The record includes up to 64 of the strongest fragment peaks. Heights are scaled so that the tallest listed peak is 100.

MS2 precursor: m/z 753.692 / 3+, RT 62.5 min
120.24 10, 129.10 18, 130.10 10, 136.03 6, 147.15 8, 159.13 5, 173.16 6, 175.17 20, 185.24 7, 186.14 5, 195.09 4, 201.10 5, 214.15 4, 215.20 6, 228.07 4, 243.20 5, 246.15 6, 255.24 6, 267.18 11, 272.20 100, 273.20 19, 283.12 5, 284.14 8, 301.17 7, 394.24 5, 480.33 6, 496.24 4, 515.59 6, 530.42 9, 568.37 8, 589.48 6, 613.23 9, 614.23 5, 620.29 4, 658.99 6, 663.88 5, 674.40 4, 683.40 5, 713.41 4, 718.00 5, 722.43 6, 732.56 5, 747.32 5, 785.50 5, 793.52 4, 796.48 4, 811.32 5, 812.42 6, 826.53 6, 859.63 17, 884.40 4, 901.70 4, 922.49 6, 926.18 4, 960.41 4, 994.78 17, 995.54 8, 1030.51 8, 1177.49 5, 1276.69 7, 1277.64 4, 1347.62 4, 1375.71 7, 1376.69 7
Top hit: AAGRPDDEFAFVVHGTMADPR
Confidence: secure
Elemental formula: C98H147N29O31S; Calculated monoisotopic mass: 2258.0539 Da; Intensity explained: 44%; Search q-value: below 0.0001; Organism: Mycolicibacterium smegmatis; Precursor neutral mass: 2258.054 Da
Interpreted peaks:
175.17	y1
272.20	y2
747.32	y7
884.40	y8
568.37	b6
683.40	b7
812.42	b8
480.33	b9++
1177.49	b11
1276.69	b12
1375.71	b13
785.50	b15++
901.70	b17++
994.78	b19++
255.24	y2-NH3
1030.51	b10 or y18++
120.24	imm. F
1277.64	b12 13C
1376.69	b13 13C

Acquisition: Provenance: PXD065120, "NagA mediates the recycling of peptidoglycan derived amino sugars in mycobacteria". Biological source: Mycolicibacterium smegmatis. Digested with trypsin. Instrument | Orbitrap Fusion. Fragments were measured at unit resolution, so match them within 0.5 m/z.